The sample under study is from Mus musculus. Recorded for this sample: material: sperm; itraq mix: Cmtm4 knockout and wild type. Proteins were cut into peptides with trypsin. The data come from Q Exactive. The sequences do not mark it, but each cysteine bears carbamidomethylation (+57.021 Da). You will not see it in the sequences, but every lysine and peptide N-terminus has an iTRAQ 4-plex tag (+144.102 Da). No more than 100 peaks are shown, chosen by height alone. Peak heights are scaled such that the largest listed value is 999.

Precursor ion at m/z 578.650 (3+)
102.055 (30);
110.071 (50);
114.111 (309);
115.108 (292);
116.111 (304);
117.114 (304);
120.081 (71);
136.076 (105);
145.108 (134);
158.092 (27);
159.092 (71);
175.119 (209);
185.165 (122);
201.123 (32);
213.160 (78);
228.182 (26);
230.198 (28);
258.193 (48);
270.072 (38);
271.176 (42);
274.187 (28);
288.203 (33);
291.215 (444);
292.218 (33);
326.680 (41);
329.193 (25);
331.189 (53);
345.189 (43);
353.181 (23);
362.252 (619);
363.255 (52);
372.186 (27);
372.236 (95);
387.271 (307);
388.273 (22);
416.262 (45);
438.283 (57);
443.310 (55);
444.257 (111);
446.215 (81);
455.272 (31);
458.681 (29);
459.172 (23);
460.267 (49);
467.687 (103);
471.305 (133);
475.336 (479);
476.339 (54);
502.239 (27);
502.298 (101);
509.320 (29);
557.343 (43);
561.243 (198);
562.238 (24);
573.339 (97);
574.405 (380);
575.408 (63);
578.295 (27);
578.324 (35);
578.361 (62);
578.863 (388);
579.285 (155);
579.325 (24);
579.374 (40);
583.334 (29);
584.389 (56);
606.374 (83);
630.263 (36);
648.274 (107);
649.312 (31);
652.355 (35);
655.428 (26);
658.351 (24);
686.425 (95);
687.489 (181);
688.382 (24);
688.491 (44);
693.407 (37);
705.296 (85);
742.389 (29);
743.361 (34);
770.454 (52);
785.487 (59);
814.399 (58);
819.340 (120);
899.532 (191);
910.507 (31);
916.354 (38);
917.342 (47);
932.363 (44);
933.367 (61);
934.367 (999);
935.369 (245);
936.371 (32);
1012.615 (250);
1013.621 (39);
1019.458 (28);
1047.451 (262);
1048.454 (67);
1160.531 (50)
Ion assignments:
291.215 y1
362.252 y2
475.336 y3
574.405 y4
687.489 y5
331.189 b1
446.215 b2
561.243 b3
648.274 b4
705.296 b5
819.340 b6
934.367 b7
1047.451 b8
1160.531 b9
274.187 y1-NH3
1012.615 y8-NH3
630.263 b4-H2O
916.354 b7-H2O
917.342 b7-NH3
1019.458 a8
185.165 internal IV-CO
213.160 internal IV
159.092 imm. W
145.108 cleaved tag
114.111 tag reporter
115.108 tag reporter
116.111 tag reporter
117.114 tag reporter
292.218 y1 iso1
363.255 y2 iso1
476.339 y3 iso1
575.408 y4 iso1
688.491 y5 iso1
935.369 b7 iso1
936.371 b7 iso2
1013.621 y8-NH3 iso1
1048.454 b8 iso1
Proposed sequence: WDDSGNDIIVLAK (0.99)
Formula: C72[13C]6H124N18[15N]2O24
Bonds covered: 12 of 12
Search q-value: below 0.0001
Order not shown by the fragments: none